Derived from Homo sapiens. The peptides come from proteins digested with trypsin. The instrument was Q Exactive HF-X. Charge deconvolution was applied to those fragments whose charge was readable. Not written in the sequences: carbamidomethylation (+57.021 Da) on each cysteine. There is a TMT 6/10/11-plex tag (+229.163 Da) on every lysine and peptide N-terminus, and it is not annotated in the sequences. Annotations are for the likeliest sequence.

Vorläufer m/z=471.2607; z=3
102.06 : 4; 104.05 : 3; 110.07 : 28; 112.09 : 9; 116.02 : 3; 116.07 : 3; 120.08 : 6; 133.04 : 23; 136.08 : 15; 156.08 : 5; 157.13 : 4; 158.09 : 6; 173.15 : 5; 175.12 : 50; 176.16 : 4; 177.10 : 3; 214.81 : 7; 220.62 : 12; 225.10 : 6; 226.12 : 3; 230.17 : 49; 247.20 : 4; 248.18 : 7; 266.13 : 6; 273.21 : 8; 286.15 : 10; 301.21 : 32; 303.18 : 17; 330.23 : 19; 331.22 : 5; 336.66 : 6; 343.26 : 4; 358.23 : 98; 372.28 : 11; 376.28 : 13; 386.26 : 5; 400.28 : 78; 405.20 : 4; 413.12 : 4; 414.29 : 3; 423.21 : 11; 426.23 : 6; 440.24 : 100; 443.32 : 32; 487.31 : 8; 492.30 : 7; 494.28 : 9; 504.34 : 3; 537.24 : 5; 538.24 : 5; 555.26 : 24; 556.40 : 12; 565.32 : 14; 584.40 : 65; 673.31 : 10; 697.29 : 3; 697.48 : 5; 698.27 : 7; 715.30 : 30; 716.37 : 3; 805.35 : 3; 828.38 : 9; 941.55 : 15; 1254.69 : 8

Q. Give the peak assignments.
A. 175.12 = y1; 303.18 = y2; 440.24 = y3; 220.62 = y3++; 555.26 = y4; 715.30 = y5; 828.38 = y6; 301.21 = b1; 400.28 = b2; 584.40 = b4; 697.48 = b5; 158.09 = y1-NH3; 286.15 = y2-NH3; 423.21 = y3-NH3; 538.24 = y4-NH3; 698.27 = y5-NH3; 273.21 = a1; 372.28 = a2; 443.32 = a3; 556.40 = a4; 266.13 = internal-HQ; 413.12 = internal-CN[+0.9840]H; 110.07 = Imm-H; 112.09 = Imm-R-NH3; 133.04 = Imm-C(cam); 230.17 = intact tag

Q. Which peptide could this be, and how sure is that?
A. AVAILCN[+0.9840]HQR, very high